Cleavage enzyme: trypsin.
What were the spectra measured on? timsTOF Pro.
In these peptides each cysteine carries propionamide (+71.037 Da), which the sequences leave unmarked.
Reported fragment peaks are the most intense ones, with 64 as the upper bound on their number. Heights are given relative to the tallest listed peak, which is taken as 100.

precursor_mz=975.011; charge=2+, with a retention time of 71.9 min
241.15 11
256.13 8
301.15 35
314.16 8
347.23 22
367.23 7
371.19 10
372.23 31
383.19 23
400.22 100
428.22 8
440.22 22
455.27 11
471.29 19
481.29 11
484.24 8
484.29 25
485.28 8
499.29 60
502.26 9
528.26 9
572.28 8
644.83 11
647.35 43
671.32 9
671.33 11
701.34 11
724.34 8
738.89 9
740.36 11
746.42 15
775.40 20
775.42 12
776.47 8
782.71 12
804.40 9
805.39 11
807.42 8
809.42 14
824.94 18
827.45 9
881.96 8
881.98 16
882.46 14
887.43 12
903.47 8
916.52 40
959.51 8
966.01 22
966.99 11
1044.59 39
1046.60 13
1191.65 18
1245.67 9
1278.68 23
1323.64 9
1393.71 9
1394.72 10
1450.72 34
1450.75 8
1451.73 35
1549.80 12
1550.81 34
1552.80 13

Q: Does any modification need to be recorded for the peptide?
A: No, there is none to report.

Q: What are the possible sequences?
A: SVNVVGDSFGAGIVYHLSK - firm

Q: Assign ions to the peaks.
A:
  347.23 y3
  484.29 y4
  647.35 y5
  746.42 y6
  916.52 y8
  1044.59 y10
  1191.65 y11
  1278.68 y12
  1393.71 y13
  1450.72 y14
  1549.80 y15
  775.40 y15++
  824.94 y16++
  881.96 y17++
  301.15 b3
  400.22 b4
  499.29 b5
  671.33 b7
  485.28 y9-H2O++
  383.19 b4-NH3
  740.36 b8-H2O
  887.43 b9-H2O
  372.23 a4
  471.29 a5
  966.01 prec-H2O++
  882.46 y17++ 13C
  1394.72 y13 13C

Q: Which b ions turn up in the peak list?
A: b3, b4, b5 and b7.

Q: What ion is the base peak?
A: The identity of the m/z 400.22 peak is b4: the first 4 residues (SVNV), charge 1+.